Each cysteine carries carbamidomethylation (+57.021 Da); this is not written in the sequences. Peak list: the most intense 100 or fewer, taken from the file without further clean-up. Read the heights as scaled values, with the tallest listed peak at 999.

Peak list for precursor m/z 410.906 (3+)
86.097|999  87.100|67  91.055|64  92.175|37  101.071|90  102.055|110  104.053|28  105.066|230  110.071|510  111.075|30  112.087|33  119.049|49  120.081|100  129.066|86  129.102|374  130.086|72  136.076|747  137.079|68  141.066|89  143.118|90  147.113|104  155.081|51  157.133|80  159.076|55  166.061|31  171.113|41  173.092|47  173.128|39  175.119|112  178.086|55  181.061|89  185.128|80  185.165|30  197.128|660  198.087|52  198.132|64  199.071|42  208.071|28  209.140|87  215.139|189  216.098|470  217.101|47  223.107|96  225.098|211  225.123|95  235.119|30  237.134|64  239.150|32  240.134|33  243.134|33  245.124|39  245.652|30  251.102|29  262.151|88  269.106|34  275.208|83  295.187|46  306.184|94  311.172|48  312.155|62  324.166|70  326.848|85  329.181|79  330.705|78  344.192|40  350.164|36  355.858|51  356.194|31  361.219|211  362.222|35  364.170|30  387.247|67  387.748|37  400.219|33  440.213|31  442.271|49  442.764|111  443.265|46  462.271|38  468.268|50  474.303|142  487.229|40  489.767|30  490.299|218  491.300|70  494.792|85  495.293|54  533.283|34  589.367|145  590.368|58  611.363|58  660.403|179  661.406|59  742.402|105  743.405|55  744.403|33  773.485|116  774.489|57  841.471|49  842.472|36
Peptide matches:
* ELSQLAVSQKK: very strong, 99%
Modified residues: none | Molecular formula: C53H95N15O18 | Theoretical neutral mass: 1229.6980 Da | Explained intensity: 39% | Bond coverage: 7 of 10 | Protein's organism: Aliivibrio salmonicida | Observed mass: 1229.696 Da
Peaks accounted for:
| m/z | ion |
|---|---|
| 86.097 | imm. L/I |
| 87.100 | imm. L/I iso1 |
| 101.071 | imm. Q |
| 102.055 | a1 |
| 129.102 | y1-H2O |
| 130.086 | y1-NH3 |
| 147.113 | y1 |
| 215.139 | a2 |
| 225.123 | b2-H2O |
| 243.134 | b2 |
| 245.652 | y4++ |
| 275.208 | y2 |
| 295.187 | y5++ |
| 311.172 | internal-LSQ-H2O |
| 312.155 | b3-H2O |
| 329.181 | internal-LSQ |
| 330.705 | y6++ |
| 344.192 | internal-SQK |
| 387.247 | y7++ |
| 387.748 | y7++ iso1 |
| 400.219 | internal-SQLA |
| 440.213 | b4-H2O |
| 442.271 | y8-H2O++ |
| 442.764 | y8-NH3++ |
| 443.265 | y8-NH3++ iso1 |
| 490.299 | y4 |
| 491.300 | y4 iso1 |
| 494.792 | y9++ |
| 495.293 | y9++ iso1 |
| 589.367 | y5 |
| 590.368 | y5 iso1 |
| 660.403 | y6 |
| 661.406 | y6 iso1 |
| 773.485 | y7 |
| 774.489 | y7 iso1 |
Probably mixed in: YSHVMHLVSR [z=3] - y1 175.119, b2 251.102, y2 262.151, y3 361.219, y4 474.303, b4 487.229, y5 611.363, y6 742.402, y7 841.471

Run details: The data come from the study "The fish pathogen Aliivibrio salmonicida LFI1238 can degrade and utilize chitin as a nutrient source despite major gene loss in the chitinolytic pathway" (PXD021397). The sample comes from Aliivibrio salmonicida LFI1238. Sample details: strain: LFI1238; medium: minimal medium with 1% beta-chitin as sole carbon source; time: mid-exponential phase. Digested with trypsin. Tandem mass spectra were obtained on Q Exactive by means of HCD fragmentation.